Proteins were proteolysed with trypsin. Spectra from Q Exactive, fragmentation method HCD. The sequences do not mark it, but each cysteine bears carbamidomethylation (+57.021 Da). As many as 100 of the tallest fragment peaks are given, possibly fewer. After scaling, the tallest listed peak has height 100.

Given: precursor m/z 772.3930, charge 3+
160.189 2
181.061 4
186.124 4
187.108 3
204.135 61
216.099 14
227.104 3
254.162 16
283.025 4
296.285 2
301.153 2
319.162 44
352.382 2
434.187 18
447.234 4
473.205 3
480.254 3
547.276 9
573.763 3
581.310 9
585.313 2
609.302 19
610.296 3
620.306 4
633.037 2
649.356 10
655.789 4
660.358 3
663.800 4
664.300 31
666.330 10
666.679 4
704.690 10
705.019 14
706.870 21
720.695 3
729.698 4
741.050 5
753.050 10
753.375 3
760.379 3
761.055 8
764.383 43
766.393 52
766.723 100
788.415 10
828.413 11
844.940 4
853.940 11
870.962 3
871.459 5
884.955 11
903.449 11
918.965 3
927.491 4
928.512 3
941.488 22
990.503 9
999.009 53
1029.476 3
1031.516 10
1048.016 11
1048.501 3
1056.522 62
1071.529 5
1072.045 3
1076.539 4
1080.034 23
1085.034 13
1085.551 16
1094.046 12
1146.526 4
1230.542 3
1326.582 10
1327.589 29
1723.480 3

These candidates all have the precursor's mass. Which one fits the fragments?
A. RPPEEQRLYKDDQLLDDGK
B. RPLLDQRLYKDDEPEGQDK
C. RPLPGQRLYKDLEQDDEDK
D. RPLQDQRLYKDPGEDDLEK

Selected: A, RPPEEQRLYKDDQLLDDGK.

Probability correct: 0.99
Marked peaks: 204.14 y2; 319.16 y3; 434.19 y4; 547.28 y5; 660.36 y6; 788.42 y7; 903.45 y8; 853.94 y14^2+; 1031.52 y17^2+; 1080.03 y18^2+; 254.16 b2; 480.25 b4; 609.30 b5; 447.23 b7^2+; 585.31 b9^2+; 649.36 b10^2+; 706.87 b11^2+; 764.38 b12^2+; 828.41 b13^2+; 884.96 b14^2+; 941.49 b15^2+; 999.01 b16^2+; 1056.52 b17^2+; 1085.03 b18^2+; 186.12 y2-18; 187.11 y2-17; 301.15 y3-18; 844.94 y14-18^2+; 1071.53 y18-17^2+; 990.50 b16-17^2+; 1048.02 b17-17^2+; 766.39 precursor-18^3+; 766.72 precursor-17^3+; 227.10 int. PE